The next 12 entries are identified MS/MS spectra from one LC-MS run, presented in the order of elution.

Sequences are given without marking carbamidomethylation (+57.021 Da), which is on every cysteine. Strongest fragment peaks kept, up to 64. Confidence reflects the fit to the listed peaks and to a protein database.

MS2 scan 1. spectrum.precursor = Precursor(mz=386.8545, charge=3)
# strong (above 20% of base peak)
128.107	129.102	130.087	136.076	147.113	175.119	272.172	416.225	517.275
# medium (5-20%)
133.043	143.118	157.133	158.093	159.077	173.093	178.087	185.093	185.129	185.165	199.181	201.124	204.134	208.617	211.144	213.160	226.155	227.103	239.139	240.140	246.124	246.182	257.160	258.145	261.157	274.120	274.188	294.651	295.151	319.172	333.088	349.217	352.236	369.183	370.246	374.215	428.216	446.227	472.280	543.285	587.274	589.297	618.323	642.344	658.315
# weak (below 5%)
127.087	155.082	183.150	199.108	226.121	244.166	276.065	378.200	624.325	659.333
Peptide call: CDGEPKPEVK
Probability: 90%
Error: +2.6 ppm; Stretches of unproven order: C1-D2, P5-K6, P7-E8
Ion assignments:
129.10,y1-H2O
130.09,y1-NH3
133.04,a1
147.11,y1
246.18,y2
276.07,b2
333.09,b3
349.22,y6++
472.28,y4
Apparently also in the isolation window: KTESPVTPSGR, 3+, precursor 386.88. Ions: y1 175.12, y3 319.17, y4 416.23, b4 446.23, y5 517.28, b6 642.34

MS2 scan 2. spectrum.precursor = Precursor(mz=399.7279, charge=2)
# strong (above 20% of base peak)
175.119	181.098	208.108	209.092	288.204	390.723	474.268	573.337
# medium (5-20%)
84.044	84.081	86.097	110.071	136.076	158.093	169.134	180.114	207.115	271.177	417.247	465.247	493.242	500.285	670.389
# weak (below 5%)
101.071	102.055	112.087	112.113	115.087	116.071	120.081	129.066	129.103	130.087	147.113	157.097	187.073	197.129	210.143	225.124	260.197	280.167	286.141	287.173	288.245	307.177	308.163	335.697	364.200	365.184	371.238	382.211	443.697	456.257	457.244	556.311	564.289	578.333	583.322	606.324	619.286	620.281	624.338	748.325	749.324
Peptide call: QPVGELR
Probability: 99%
Error: +2.1 ppm; Stretches of unproven order: none
Ion assignments:
84.04,E-H2O immonium
86.10,L/I immonium
101.07,a1
102.06,E immonium
112.09,R-NH3 immonium
129.10,internal VG-CO
157.10,internal VG
158.09,y1-NH3
169.13,internal PV-CO
175.12,y1
187.07,internal GE
197.13,internal PV
208.11,b2-H2O
209.09,b2-NH3
271.18,y2-NH3
286.14,internal VGE
287.17,y5++
288.20,y2
307.18,b3-H2O
308.16,b3-NH3
335.70,y6++
364.20,b4-H2O
365.18,b4-NH3
382.21,b4
390.72,p-H2O++
417.25,y3
456.26,y4-H2O
457.24,y4-NH3
474.27,y4
493.24,b5-H2O
556.31,y5-NH3
573.34,y5
606.32,b6-H2O
624.34,b6
670.39,y6

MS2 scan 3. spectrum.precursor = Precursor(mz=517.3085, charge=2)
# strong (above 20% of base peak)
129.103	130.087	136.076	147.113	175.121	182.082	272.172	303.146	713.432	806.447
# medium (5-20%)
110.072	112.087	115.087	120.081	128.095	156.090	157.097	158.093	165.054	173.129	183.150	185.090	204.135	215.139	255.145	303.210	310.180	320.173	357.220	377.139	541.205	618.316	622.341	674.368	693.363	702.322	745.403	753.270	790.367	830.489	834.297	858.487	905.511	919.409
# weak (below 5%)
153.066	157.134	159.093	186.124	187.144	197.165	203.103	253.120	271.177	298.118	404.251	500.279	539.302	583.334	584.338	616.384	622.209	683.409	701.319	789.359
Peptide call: KVIASMTVGK
Probability: 99%
Error: +2.2 ppm; Stretches of unproven order: A4-M6, T7-V8
Ion assignments:
129.10,y1-H2O
130.09,y1-NH3
147.11,y1
186.12,y2-H2O
204.14,y2
404.25,y4
693.36,y7
806.45,y8
830.49,b8
905.51,y9

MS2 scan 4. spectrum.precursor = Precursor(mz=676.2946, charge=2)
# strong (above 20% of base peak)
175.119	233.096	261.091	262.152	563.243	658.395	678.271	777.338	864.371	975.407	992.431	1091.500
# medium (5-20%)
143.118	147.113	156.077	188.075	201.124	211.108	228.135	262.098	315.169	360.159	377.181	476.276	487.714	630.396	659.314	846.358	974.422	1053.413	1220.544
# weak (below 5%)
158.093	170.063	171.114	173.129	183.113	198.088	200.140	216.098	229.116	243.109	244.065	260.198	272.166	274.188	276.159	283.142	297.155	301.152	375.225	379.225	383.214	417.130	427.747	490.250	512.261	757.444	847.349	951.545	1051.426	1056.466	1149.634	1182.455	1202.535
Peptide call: MEVQSVDGEDSR
Probability: 99%
Error: +1.8 ppm; Stretches of unproven order: G8-E9
Ion assignments:
158.09,y1-NH3
175.12,y1
198.09,internal QS-H2O
200.14,internal VQ-CO
216.10,internal QS
228.14,internal VQ
233.10,a2
261.09,b2
262.15,y2
297.16,internal VQS-H2O
315.17,internal VQS
360.16,b3
377.18,y3
487.71,y9-H2O++
563.24,y5
678.27,y6
777.34,y7
847.35,y8-NH3
864.37,y8
974.42,y9-H2O
975.41,b9
992.43,y9
1091.50,y10
1202.54,y11-H2O
1220.54,y11

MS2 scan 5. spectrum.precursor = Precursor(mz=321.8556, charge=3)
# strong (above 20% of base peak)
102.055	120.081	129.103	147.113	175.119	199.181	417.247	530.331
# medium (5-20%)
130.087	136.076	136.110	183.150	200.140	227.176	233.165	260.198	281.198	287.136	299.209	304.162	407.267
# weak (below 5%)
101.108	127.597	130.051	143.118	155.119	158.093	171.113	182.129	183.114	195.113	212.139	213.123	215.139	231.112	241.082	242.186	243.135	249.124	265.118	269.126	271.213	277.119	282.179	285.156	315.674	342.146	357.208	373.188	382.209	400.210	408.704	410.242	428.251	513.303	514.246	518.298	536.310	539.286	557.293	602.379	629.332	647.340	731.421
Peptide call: KAVEEFLK
Probability: 99%
Error: +1.3 ppm; Stretches of unproven order: K1-A2
Ion assignments:
101.11,a1
102.06,E immonium
120.08,F immonium
129.10,y1-H2O
130.09,y1-NH3
147.11,y1
182.13,b2-H2O
183.11,b2-NH3
200.14,b2
242.19,y2-H2O
260.20,y2
271.21,a3
281.20,b3-H2O
282.18,b3-NH3
299.21,b3
407.27,y3
410.24,b4-H2O
428.25,b4
518.30,y4-H2O
536.31,y4
539.29,b5-H2O
557.29,b5
647.34,y5-H2O

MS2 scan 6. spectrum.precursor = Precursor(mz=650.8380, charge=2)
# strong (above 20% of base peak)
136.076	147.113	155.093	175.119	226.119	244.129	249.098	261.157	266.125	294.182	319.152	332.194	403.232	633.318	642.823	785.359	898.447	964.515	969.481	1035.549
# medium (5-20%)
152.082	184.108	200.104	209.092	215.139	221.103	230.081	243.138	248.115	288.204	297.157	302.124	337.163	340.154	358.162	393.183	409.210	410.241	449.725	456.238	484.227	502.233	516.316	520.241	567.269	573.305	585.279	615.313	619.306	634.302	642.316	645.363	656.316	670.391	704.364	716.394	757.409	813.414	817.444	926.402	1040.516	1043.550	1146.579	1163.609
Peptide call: HQAFTAELAANK
Probability: 99%
Error: +3.3 ppm; Stretches of unproven order: none
Ion assignments:
147.11,y1
200.10,internal QA
244.13,y2-NH3
248.12,b2-H2O
249.10,b2-NH3
261.16,y2
266.13,b2
319.15,b3-H2O
332.19,y3
337.16,b3
393.18,b7++
403.23,y4
449.73,b8++
456.24,a4
484.23,b4
516.32,y5
567.27,b5-H2O
573.31,y11-H2O++
585.28,b5
645.36,y6
656.32,b6
716.39,y7
785.36,b7
817.44,y8
898.45,b8
964.52,y9
969.48,b9
1035.55,y10
1040.52,b10
1146.58,y11-NH3
1163.61,y11

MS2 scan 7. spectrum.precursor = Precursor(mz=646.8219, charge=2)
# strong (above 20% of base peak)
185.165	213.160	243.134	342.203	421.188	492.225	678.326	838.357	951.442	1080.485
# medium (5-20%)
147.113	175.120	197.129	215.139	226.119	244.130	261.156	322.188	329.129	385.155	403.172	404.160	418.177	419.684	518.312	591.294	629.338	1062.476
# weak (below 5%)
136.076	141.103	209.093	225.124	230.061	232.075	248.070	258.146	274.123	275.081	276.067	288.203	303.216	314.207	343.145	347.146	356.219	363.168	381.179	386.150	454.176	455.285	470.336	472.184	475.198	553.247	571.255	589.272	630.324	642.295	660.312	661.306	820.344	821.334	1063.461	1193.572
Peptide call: VLELCSVACNK
Probability: 99%
Error: +2.2 ppm; Stretches of unproven order: none
Ion assignments:
147.11,y1
185.17,a2
213.16,b2
215.14,internal LE-CO
225.12,internal LE-H2O
230.06,internal CS-H2O
232.08,internal AC
243.13,internal LE
244.13,y2-NH3
248.07,internal CS
258.15,internal SVA
261.16,y2
274.12,internal LC
275.08,internal CN
314.21,a3
342.20,b3
356.22,internal LEL
404.16,y3-NH3
418.18,internal CSVA
419.68,y7++
421.19,y3
455.29,b4
475.20,y4-NH3
492.23,y4
591.29,y5
660.31,y6-H2O
678.33,y6
820.34,y7-H2O
821.33,y7-NH3
838.36,y7
951.44,y8
1062.48,y9-H2O
1063.46,y9-NH3
1080.49,y9
1193.57,y10

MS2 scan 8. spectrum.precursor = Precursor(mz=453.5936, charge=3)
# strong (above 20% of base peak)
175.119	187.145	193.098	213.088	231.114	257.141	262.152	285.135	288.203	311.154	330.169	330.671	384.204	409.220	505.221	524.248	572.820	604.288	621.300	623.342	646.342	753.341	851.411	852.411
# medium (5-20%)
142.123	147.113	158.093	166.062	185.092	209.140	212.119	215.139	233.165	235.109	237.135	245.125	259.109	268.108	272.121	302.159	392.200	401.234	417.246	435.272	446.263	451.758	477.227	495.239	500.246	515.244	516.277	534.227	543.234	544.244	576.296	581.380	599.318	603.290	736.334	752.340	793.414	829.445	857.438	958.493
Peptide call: ITLETLRDEIR
Probability: 99%
Error: +1.8 ppm; Stretches of unproven order: L6-D8
Ion assignments:
158.09,y1-NH3
175.12,y1
187.15,a2
215.14,b2
288.20,y2
401.23,y6++
417.25,y3
451.76,y7++
515.24,y4-NH3
516.28,y8++
572.82,y9++
623.34,y10++
Apparently also in the isolation window: GYFHVMPDFSR, 3+, precursor 452.55. Ions: y2 262.15, y3 409.22, b4 505.22, y4 524.25, b5 604.29, y5 621.30, y6 752.34, y7 851.41

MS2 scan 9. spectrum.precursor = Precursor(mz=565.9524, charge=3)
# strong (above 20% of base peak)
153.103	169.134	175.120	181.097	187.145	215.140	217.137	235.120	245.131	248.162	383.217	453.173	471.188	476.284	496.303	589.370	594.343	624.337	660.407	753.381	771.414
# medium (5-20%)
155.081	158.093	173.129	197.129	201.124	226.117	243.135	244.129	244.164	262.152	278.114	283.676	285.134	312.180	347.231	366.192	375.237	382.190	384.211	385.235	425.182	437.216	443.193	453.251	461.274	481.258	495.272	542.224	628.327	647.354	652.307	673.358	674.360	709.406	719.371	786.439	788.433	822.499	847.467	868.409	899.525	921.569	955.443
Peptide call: IPHFVFSDEYNVTK
Probability: 90%
Error: +2.9 ppm; Stretches of unproven order: I1-F4, T13-K14
Ion assignments:
248.16,y2
347.23,y3
461.27,y4
495.27,b4
594.34,b5
624.34,y5
753.38,y6
868.41,y7
955.44,y8

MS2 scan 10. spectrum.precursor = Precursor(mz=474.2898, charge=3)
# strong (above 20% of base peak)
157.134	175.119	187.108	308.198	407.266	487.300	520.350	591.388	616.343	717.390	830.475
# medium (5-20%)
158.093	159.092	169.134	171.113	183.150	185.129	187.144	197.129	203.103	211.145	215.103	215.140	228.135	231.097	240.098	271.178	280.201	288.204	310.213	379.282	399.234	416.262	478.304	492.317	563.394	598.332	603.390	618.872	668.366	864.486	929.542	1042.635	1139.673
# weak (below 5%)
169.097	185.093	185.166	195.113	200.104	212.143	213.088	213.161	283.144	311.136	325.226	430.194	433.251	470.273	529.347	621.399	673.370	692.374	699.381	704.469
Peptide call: LAPPLVITEAQIR
Probability: 99%
Error: +1.8 ppm; Stretches of unproven order: L1-A2
Ion assignments:
157.13,a2
158.09,y1-NH3
169.10,internal AP
175.12,y1
183.15,internal PL-CO
185.13,b2
185.17,internal LV-CO
187.14,internal IT-CO
195.11,internal PP
197.13,internal IT-H2O
200.10,internal AQ
203.10,internal TE-CO
211.15,internal PL
213.09,internal TE-H2O
213.16,internal LV
215.14,internal IT
231.10,internal TE
271.18,y2-NH3
288.20,y2
308.20,internal PPL
310.21,internal PLV
399.23,y3-NH3
407.27,internal PPLV
416.26,y3
430.19,internal TEAQ
470.27,y4-NH3
487.30,y4
492.32,b5
520.35,internal PPLVI
563.39,a6
591.39,b6
598.33,y5-H2O
616.34,y5
618.87,y11++
621.40,internal PPLVIT
699.38,y6-H2O
704.47,b7
717.39,y6
830.48,y7
929.54,y8
1042.64,y9
1139.67,y10

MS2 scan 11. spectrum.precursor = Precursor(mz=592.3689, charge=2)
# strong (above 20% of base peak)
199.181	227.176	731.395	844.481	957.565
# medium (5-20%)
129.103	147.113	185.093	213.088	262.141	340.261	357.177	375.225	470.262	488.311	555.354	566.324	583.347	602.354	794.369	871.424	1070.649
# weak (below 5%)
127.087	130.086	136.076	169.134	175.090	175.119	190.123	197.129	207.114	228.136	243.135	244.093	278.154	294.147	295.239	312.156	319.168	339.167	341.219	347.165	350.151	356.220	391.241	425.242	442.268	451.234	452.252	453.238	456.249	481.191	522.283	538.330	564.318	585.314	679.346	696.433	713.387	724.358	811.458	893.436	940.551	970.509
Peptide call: ILLIENLLDK
Probability: 99%
Error: +0.7 ppm; Stretches of unproven order: none
Ion assignments:
129.10,y1-H2O
130.09,y1-NH3
147.11,y1
199.18,a2
227.18,b2
228.14,internal NL
243.14,internal IE
244.09,internal EN
262.14,y2
339.17,internal IEN-H2O
340.26,b3
341.22,internal NLL
356.22,internal LIE
357.18,internal IEN
375.23,y3
456.25,internal NLLD
470.26,internal LIEN
488.31,y4
602.35,y5
696.43,b6
713.39,y6-H2O
731.40,y6
844.48,y7
957.57,y8
1070.65,y9
Apparently also in the isolation window: DPVFWM[Oxidation]IMK, 2+, precursor 591.79. Ions: b2 213.09, y2 278.15, b3 312.16, y3 391.24, y5 724.36, y6 871.42

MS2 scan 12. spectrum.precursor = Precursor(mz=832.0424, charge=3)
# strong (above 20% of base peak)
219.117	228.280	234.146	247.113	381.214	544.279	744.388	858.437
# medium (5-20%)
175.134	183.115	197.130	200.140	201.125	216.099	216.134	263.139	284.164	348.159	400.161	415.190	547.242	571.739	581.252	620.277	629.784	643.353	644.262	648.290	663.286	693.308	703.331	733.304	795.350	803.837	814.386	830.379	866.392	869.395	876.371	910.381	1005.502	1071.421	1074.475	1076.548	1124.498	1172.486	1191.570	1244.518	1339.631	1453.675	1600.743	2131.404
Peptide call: M[Oxidation]VTFFDHFDFDAFNTVYFSK
Probability: 99%
Error: +2.7 ppm; Stretches of unproven order: M1-V2, F4-D6, D9-F10, S19-K20
Ion assignments:
183.12,b2-CH4SO
201.13,internal VT
216.10,internal NT
216.13,y2-H2O
219.12,a2
234.15,y2
247.11,b2
263.14,internal VY
348.16,b3
381.21,y3
400.16,internal FDH
544.28,y4
643.35,y5
744.39,y6
830.38,b7-CH4SO
858.44,y7
869.40,y14++
876.37,b7-H2O
1005.50,y8
1076.55,y9
1124.50,y18++
1191.57,y10
1453.68,y12
1600.74,y13

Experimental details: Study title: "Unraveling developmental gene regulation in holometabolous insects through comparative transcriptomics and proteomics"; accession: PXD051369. Species: Bombyx mori. Conditions of this sample: material: whole animal; time: pupa, day 3 post-pupation; stage: pupa. The proteins were cleaved with trypsin. Instrument: Orbitrap Exploris 480, HCD.